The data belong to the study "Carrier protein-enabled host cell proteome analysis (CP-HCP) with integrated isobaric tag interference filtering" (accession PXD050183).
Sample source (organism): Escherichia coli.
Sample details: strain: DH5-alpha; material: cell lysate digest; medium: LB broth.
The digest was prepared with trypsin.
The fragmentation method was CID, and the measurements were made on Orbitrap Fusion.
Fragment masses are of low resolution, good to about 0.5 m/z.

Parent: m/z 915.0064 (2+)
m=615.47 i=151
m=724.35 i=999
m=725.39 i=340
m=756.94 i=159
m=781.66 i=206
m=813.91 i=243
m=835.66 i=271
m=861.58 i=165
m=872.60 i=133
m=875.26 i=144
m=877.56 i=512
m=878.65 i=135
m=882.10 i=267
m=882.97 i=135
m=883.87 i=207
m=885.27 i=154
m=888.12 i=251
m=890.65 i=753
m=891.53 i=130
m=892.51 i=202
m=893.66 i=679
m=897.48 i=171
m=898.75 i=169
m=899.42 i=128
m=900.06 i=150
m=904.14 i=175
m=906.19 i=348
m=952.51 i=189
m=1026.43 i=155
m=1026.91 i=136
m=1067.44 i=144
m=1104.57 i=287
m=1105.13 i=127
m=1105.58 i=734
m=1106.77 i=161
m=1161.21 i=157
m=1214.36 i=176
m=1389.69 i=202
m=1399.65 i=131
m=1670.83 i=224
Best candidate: [TMT6plex]-SLGQFN[Deamidated]LDGINPAPR - 0.90
Theoretical neutral mass: 1827.9682 Da | Precursor error: +16.4 ppm | Explained intensity: 41% | Taxon: Escherichia coli | Neutral mass: 1827.998 Da
Fragment annotation: y7 (724.35), y9 (952.51), y10 (1067.44), y13 (1399.65), y14^2 (756.94), b4 (615.47), b6 (877.56), b8 (1105.58), b11 (1389.69), parent-H2O^2 (906.19), y7 isotope (725.39), b6 isotope (878.65), b8 isotope (1106.77)